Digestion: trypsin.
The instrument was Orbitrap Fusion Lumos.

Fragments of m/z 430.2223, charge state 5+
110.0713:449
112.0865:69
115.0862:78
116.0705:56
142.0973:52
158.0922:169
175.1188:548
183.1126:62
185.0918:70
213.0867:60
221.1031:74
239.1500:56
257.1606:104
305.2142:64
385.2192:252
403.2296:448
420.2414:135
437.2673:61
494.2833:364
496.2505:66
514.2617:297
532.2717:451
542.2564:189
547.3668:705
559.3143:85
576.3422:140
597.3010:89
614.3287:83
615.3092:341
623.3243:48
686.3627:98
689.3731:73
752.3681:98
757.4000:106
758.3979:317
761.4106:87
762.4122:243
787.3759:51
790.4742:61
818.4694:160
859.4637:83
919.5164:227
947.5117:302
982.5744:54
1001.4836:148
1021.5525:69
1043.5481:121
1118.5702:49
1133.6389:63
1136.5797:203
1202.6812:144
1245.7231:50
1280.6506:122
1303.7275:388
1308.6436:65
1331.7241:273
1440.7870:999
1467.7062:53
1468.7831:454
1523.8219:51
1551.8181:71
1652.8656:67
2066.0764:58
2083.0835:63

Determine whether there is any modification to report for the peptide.
Yes - a TMTpro tag on the N-terminus and oxidation on M10.

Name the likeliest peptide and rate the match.
(tmtpro)-DRLEEVREHM(ox)EEVR
Assignment confidence: very high

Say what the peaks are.
y1 175.1188
y3 403.2296
y4 532.2717
b1 420.2414
b2 576.3422
b4 818.4694
b5 947.5117
b7 1202.6812
b8 1331.7241
b9 1468.7831
y1-NH3 158.0922
y2-NH3 257.1606
y3-H2O 385.2192
y4-H2O 514.2617
y5-CH4SO 615.3092
y6-CH4SO 752.3681
y8-H2O++ 542.2564
y9-CH4SO 1136.5797
b2-NH3 559.3143
b10-CH4SO 1551.8181
a4 790.4742
a5 919.5164
a8 1303.7275
a9 1440.7870
Imm-H 110.0713
Imm-R-NH3 112.0865
whole tag 305.2142

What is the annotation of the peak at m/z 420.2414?
The identity of the m/z 420.2414 peak is b1: the first residue (D), charge 1+.

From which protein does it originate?
Apolipoprotein E (Apoe, P08226), residues 237 to 250.

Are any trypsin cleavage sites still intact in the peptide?
The number of missed sites is 2: after R2 and R7.